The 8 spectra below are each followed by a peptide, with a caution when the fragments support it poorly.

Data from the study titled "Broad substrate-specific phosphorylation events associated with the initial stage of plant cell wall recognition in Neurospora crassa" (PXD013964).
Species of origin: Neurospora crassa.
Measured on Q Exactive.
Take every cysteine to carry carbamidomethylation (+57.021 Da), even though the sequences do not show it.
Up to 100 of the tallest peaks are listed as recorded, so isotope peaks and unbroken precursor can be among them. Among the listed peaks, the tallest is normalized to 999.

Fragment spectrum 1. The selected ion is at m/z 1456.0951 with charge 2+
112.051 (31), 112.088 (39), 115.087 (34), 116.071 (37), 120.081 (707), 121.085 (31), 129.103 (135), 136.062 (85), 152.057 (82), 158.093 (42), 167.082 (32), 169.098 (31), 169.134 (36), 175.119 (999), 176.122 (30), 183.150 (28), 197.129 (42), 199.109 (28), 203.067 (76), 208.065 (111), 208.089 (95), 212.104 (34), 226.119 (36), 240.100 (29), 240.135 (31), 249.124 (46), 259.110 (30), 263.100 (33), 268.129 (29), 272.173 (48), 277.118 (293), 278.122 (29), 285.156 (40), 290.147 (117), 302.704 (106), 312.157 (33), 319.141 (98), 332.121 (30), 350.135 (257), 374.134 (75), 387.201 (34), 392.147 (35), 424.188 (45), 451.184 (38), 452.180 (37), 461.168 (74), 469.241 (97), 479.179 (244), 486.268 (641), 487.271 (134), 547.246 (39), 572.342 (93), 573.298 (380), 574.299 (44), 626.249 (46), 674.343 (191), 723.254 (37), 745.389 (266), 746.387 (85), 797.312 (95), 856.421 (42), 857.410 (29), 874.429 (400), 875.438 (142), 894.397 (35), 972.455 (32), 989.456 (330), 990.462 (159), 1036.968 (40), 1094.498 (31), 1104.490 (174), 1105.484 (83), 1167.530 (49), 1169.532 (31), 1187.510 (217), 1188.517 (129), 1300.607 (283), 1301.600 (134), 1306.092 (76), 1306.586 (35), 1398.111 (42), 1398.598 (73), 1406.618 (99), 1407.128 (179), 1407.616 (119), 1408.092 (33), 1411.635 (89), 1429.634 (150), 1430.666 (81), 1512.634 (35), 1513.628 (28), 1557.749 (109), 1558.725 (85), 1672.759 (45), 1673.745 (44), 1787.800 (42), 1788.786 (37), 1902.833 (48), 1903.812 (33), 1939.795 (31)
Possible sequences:
#1 SDFEFNGLDDDKELT[+79.9663]DDEATSPVDR with an M+1 precursor (almost certain, 99%)
Formula: C118H177N30O54P
Monoisotopic mass: 2909.1764 Da
Order not fixed by the main ion series: S1-D2, N6-G7, L8-T15, P22-V23
Ion assignments: y1 175.119, imm F 120.081, y4 486.268, y8 874.429, y5 573.298, y9 989.456, internal FE 277.118, y12-H3PO4 1300.607, y7 745.389, b3 350.135, b4 479.179, y11-H3PO4 1187.510, y6 674.343, precursor-H3PO4++ 13C 1407.128, y10 1104.490, y9 13C 990.462, y13-H3PO4 1429.634, y8 13C 875.438, y12-H3PO4 13C 1301.600, y4 13C 487.271, y11-H3PO4 13C 1188.517, precursor-H3PO4++ 13C2 1407.616, y2 290.147, y14-H3PO4 1557.749, precursor-H3PO4++ 1406.618, internal FNG 319.141, y4-NH3 469.241, b7 797.312, y7 13C 746.387, y10 13C 1105.484, b2 203.067, internal DFE-H2O 374.134, b4-H2O 461.168, y21-H3PO4++ 1167.530, y17-H3PO4 1902.833, internal FE-CO 249.124, b5 626.249, y15-H3PO4 1672.759, internal FEF 424.188, y15-H3PO4 13C 1673.745, y5 13C 574.299, internal PV 197.129, y16-H3PO4 1787.800, y8-H2O 856.421, y1-NH3 158.093, y19-H3PO4++ 1036.968, internal NGL 285.156, imm R-NH3 112.088, a4 451.184, y16-H3PO4 13C 1788.786, internal PV-CO 169.134, y16-H3PO4++ 894.397, internal DFE 392.147, y17-H3PO4 13C 1903.812, internal DF 263.100, internal PVD 312.157, imm F 13C 121.085, b3-H2O 332.121, y1 13C 176.122, internal FE-H2O 259.110, internal FE 13C 278.122, y8-H2O 13C 857.410

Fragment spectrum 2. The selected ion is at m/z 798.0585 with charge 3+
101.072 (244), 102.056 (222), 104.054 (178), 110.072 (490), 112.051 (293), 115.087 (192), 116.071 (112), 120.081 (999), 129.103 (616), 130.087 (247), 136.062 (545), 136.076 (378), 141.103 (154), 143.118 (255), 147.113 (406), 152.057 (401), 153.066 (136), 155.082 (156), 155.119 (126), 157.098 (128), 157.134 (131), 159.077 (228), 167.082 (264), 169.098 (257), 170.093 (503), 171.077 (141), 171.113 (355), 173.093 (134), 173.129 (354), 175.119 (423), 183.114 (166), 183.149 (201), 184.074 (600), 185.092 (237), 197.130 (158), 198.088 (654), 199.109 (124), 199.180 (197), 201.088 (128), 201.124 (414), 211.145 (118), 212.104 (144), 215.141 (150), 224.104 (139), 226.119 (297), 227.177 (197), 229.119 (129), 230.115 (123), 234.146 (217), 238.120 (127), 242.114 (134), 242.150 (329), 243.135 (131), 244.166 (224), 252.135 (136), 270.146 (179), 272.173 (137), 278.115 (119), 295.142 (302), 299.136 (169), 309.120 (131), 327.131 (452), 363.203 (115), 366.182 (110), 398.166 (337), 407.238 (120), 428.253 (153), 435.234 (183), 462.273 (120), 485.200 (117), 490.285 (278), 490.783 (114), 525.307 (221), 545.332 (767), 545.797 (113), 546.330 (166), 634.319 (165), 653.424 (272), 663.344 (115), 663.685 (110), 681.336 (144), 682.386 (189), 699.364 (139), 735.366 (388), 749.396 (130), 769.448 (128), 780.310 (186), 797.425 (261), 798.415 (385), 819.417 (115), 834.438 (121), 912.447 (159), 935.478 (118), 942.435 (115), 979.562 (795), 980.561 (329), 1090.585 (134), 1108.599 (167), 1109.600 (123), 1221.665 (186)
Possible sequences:
#1 GSAEASTSSIS[+79.9663]LLEPSIHPTISK (less likely, 25%)
#2 GSAEAS[+79.9663]TSSISLLEPSIHPTISK (less likely, 15%)
#3 GSAEASTSS[+79.9663]ISLLEPSIHPTISK (less likely, 15%)
#4 GS[+79.9663]AEASTSSISLLEPSIHPTISK (less likely, 10%)
The doubt is over which residue is modified.
Ion assignments for the leading candidate: y9 979.562, y5 545.332, b3-H2O 198.088, y1-H2O 129.103, imm H 110.072, b4-H2O 327.131, y1 147.113, b5-H2O 398.166, y9 13C 980.561, y9++ 490.285, y1-NH3 130.087, imm E 102.056, y2 234.146, y6 682.386, internal PSIH 435.234, y10 1108.599, y5 13C 546.330, y10-H2O 1090.585, y10 13C 1109.600, b6-H2O 485.200, y9++ 13C 490.783, y10-H2O++ 545.797

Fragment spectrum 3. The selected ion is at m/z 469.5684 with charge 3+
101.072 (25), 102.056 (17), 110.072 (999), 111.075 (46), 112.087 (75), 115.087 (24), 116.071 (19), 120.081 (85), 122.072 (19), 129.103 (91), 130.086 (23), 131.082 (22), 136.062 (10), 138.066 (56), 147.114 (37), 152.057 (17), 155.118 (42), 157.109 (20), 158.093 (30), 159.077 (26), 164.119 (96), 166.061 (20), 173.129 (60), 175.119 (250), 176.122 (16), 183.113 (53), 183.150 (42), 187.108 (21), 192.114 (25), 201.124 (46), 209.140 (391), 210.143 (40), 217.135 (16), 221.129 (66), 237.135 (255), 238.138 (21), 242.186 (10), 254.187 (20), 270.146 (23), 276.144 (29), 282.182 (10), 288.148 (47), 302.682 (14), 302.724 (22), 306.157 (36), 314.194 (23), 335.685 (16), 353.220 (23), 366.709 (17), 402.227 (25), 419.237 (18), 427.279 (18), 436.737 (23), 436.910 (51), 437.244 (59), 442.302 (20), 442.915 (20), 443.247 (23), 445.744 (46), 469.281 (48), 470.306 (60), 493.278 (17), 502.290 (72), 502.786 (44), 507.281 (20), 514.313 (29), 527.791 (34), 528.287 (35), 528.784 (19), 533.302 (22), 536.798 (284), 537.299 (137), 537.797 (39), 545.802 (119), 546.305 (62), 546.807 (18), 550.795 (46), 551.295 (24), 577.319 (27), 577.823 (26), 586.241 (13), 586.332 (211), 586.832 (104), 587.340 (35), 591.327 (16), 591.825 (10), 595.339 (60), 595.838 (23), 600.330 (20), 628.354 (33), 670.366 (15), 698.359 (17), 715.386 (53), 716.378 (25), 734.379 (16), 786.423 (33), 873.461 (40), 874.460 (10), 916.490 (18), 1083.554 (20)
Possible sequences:
#1 HVS[+79.9663]LSASNSLRR (highly likely, 90%)
#2 HVSLS[+79.9663]ASNSLRR (less likely, 10%)
The doubt is over which residue is modified.
Formula: C54H96N21O21P
Monoisotopic mass: 1405.6827 Da
Mass error: +0.5 ppm
Order not fixed by the main ion series: H1-V2, S7-R11
Ion assignments for the leading candidate: imm H 110.072, a2 209.140, y10-H3PO4++ 536.798, b2 237.135, y1 175.119, y11-H3PO4++ 586.332, y10-H3PO4++ 13C 537.299, y11-H3PO4++ 13C 586.832, imm R-NH3 112.087, y9++ 502.290, internal LS-CO 173.129, precursor-H3PO4+++ 13C 437.244, y6-NH3 715.386, internal LS-H2O 183.113, precursor-H3PO4+++ 436.910, y8++ 445.744, internal LS 201.124, imm H 13C 111.075, y9++ 13C 502.786, a2 13C 210.143, y8-NH3 873.461, y10-H3PO4++ 13C2 537.797, b3-H3PO4 306.157, y11-H3PO4++ 13C2 587.340, y7-NH3 786.423, y5-NH3 628.354, y1-NH3 158.093, y4-NH3 514.313, internal SA 159.077, y7++ 402.227, y6-NH3 13C 716.378, y2-NH3 314.194, y8-H2O++ 436.737, internal SA-CO 131.082, b2 13C 238.138, y1-H2O 157.109, b4-H3PO4 419.237, y3-NH3 427.279, y9-H2O++ 493.278, y6++ 366.709, y1 13C 176.122, b5-H2O 586.241, y8-NH3 13C 874.460

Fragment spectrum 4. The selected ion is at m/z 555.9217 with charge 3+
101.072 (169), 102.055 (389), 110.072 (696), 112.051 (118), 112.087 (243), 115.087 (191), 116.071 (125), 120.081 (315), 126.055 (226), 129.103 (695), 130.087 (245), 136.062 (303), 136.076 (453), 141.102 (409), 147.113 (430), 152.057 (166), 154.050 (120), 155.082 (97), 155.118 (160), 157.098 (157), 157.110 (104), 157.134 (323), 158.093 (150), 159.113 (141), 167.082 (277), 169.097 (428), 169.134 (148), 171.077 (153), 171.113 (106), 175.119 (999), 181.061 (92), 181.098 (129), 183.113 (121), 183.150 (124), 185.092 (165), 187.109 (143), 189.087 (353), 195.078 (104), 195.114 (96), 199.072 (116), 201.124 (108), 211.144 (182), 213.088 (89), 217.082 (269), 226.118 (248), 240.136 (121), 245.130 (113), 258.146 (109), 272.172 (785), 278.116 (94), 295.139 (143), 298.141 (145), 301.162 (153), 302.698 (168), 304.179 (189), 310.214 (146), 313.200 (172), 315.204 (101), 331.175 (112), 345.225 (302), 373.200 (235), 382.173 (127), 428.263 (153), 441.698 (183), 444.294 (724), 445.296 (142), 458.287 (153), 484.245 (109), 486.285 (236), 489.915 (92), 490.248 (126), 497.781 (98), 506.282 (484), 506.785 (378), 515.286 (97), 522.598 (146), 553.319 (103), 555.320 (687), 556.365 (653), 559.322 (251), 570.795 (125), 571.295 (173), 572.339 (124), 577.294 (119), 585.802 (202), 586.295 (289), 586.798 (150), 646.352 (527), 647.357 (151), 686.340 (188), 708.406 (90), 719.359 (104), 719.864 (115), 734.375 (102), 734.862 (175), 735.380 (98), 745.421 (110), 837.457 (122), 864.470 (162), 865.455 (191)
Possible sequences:
#1 SPQS[+79.9663]PQESVSDVGLR (about even, 55%)
#2 S[+79.9663]PQSPQESVSDVGLR (less likely, 25%)
#3 SPQSPQES[+79.9663]VSDVGLR (less likely, 20%)
The doubt is over which residue is modified.
Ion assignments for the leading candidate: y1 175.119, y4 444.294, y6 646.352, imm E 102.055, y3 345.225, b2-H2O 167.082, y5 559.322, imm R-NH3 112.087, imm Q 101.072, b2 185.092, a2 157.098, y6 13C 647.357, y1-NH3 158.093, b3-H2O 295.139, y4 13C 445.296, b4-H3PO4 382.173, y7 745.421, y1-H2O 157.110

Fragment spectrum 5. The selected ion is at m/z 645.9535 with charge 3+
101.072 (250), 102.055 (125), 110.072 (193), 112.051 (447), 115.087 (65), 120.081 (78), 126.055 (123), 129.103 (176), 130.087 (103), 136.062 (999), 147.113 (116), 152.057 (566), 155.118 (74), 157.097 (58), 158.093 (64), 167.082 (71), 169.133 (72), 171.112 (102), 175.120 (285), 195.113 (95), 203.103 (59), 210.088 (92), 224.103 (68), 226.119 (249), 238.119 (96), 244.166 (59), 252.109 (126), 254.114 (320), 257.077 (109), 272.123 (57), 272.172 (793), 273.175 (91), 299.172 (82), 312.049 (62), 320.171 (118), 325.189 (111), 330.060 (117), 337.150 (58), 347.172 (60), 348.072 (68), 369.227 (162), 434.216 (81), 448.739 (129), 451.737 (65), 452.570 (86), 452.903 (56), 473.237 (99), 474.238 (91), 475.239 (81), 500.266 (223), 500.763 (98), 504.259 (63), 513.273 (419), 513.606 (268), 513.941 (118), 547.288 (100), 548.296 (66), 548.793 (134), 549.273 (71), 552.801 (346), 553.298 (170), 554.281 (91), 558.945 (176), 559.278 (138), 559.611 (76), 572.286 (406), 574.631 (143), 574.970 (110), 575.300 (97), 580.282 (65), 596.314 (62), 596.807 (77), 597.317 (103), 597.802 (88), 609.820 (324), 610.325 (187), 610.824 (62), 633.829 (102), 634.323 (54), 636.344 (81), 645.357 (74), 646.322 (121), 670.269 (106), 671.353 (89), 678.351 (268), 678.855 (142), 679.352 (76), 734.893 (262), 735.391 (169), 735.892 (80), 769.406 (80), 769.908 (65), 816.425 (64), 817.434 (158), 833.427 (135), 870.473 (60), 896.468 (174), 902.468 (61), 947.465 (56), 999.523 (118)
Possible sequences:
#1 TTS[+79.9663]IHNPQSRPTPS[+79.9663]PR (about even, 60%)
#2 TTS[+79.9663]IHNPQSRPT[+79.9663]PSPR (less likely, 10%)
#3 T[+79.9663]TSIHNPQSRPTPS[+79.9663]PR (less likely, 10%)
#4 TT[+79.9663]SIHNPQSRPTPS[+79.9663]PR (less likely, 5%)
The doubt is over which residue is modified.
Ion assignments for the leading candidate: y2 272.172, b10-H3PO4++ 552.801, y11-H3PO4++ 609.820, y1 175.120, y12-H3PO4++ 678.351, y13-H3PO4++ 734.893, imm Q 101.072, imm H 110.072, y11-H3PO4++ 13C 610.325, b10-H3PO4++ 13C 553.298, y13-H3PO4++ 13C 735.391, y12-H3PO4++ 13C 678.855, y2 13C 273.175, y6-H3PO4 636.344, y13-H3PO4++ 13C2 735.892, y12-H3PO4++ 13C2 679.352, y1-NH3 158.093, y9-H3PO4++ 504.259, y11-H3PO4++ 13C2 610.824, b2 203.103, b3-H3PO4 272.123

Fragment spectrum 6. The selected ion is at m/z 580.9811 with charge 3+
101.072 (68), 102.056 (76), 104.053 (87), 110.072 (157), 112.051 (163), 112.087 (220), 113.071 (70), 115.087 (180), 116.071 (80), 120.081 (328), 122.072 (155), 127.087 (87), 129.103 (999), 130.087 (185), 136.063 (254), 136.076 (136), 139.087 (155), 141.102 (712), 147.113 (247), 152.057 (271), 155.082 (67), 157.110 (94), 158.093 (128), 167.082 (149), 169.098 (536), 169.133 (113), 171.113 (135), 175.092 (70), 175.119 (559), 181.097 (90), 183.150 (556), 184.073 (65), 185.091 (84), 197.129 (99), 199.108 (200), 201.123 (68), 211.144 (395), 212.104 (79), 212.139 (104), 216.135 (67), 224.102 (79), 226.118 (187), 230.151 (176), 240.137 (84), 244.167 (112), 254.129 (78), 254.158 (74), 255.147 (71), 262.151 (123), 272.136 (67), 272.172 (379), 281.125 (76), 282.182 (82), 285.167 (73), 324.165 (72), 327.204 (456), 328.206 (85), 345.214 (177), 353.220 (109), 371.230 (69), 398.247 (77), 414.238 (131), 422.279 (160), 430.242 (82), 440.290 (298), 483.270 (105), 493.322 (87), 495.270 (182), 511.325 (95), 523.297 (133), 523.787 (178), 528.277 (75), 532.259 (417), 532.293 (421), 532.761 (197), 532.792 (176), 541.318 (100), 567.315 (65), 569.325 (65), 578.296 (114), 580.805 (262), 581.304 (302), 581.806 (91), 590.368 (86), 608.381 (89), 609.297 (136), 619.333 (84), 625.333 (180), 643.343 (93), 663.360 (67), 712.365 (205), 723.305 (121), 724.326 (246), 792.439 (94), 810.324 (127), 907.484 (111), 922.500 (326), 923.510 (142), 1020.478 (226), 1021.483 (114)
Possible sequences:
#1 LPAPTKIPISPNS[+79.9663]PTK (highly likely, 90%)
#2 LPAPTKIPISPNSPT[+79.9663]K (less likely, 5%)
The doubt is over which residue is modified.
Formula: C76H130N19O25P
Monoisotopic mass: 1739.9223 Da
Mass error: -0.5 ppm
Order not fixed by the main ion series: L1-P2, P4-K6, P8-S10, P11-S13, P14-T15
Ion assignments for the leading candidate: y1-H2O 129.103, a2 183.150, y3-H2O 327.204, b2 211.144, y9-H3PO4 922.500, internal PTKI 440.290, y1 147.113, y9 1020.478, y7-H3PO4 712.365, y1-NH3 130.087, y6-H3PO4 625.333, y3 345.214, y2-H2O 230.151, y9-H3PO4 13C 923.510, y4-H3PO4 414.238, y6 723.305, y9 13C 1021.483, b6 608.381, b6-H2O 590.368, y3-H2O 13C 328.206, b3 282.182, y2-NH3++ 116.071, y5-H3PO4 528.277

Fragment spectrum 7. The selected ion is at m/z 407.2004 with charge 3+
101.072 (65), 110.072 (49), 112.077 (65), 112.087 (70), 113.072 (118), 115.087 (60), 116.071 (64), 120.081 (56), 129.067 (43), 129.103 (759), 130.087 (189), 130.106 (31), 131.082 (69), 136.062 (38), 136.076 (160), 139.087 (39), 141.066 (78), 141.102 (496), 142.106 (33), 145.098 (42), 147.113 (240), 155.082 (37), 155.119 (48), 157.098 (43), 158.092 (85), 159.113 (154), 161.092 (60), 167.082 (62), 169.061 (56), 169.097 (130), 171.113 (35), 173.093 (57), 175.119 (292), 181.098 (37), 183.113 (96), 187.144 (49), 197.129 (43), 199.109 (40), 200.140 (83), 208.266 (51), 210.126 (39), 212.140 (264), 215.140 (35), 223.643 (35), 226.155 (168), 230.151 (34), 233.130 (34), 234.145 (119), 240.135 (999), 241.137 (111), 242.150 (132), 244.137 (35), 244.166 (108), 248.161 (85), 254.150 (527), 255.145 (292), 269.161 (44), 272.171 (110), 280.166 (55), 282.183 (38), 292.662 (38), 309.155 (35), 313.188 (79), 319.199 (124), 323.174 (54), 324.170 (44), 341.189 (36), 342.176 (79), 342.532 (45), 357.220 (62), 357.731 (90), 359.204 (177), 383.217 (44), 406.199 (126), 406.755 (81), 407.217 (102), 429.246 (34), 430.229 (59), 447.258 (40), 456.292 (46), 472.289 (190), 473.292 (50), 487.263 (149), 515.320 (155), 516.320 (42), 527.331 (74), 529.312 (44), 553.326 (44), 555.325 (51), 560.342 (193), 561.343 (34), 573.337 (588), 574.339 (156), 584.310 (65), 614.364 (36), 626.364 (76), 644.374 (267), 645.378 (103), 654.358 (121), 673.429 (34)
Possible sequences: none found

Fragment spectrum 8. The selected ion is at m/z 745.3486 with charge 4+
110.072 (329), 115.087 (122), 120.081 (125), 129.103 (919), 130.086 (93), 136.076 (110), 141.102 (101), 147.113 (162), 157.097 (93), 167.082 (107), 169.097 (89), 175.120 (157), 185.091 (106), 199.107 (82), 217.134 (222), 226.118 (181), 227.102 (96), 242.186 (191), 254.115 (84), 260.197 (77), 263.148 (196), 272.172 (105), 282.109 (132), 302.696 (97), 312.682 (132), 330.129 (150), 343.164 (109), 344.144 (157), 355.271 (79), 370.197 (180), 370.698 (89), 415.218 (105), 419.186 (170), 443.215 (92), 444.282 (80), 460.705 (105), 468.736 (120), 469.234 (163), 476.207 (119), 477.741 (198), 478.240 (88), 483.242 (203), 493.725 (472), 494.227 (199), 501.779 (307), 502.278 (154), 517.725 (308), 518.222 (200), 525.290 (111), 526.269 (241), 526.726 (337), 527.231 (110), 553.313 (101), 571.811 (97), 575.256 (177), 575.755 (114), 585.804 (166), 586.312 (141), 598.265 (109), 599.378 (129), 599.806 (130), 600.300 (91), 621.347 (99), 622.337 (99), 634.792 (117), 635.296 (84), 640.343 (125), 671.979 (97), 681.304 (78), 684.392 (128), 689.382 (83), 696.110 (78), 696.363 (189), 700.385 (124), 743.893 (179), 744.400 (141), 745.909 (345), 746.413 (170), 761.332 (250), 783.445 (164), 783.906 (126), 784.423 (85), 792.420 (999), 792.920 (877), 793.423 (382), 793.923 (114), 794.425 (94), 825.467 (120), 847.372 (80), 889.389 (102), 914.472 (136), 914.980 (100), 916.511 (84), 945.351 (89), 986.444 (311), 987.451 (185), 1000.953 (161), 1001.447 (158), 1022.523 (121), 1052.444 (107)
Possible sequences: unidentified